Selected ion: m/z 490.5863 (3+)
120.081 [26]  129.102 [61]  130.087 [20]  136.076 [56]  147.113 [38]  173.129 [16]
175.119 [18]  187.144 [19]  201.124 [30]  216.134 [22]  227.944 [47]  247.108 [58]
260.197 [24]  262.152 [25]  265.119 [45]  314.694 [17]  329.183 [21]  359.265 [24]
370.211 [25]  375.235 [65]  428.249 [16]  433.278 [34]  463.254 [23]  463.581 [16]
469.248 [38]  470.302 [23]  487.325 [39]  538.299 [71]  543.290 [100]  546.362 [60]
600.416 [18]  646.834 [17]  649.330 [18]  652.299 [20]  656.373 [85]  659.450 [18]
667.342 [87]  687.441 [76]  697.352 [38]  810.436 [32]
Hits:
1) LSRADLM[Oxidation]EYLSR (99%)
Chemical formula: C62H104N18O21S
Intensity explained: 38%
Cleavages seen: 8 of 11
Species: Heterocephalus glaber
Measured neutral mass: 1468.737 Da
Labelled peaks: 175.119 = y1 | 262.152 = y2 | 375.235 = y3 | 538.299 = y4 | 667.342 = y5 | 201.124 = b2 | 543.290 = b5 | 656.373 = b6 | 649.330 = y5-H2O | 173.129 = a2 | 136.076 = imm Y

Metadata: Species listed for the study: Mus musculus and Heterocephalus glaber. Conditions of this sample: extract: in-gel tryptic digest. Digestion enzyme: trypsin. Acquisition: HCD on Orbitrap Exploris 480.